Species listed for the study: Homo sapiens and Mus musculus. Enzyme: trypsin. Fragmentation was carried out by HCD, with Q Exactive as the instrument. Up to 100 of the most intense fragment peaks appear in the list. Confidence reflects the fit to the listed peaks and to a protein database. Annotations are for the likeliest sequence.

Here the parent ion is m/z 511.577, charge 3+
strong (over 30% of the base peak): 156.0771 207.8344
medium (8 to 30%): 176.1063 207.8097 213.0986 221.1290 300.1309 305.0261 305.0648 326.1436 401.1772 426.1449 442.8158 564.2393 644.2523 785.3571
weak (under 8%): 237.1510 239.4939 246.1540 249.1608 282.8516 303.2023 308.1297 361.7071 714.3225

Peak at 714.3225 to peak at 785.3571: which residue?
The two peaks differ by 71.0346; this matches alanine (A), residue mass 71.0371.

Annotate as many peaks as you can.
  156.0771 y_1+
  213.0986 y_2+
  300.1309 y_3+
  401.1772 y_4+
  564.2393 y_5+
  326.1436 b_3+
  714.3225 b_6+
  785.3571 b_7+

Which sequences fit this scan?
{"TSHPYQAALYTSGH": "99%"}

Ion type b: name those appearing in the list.
b3, b6 and b7.

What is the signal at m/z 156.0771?
The ion y_1+ accounts for m/z 156.0771: the last residue (H), charge 1+.

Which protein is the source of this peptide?
Kallikrein-6 (KLK6, Q92876, Homo sapiens), residues 31 to 44.

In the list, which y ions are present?
y1, y2, y3, y4 and y5.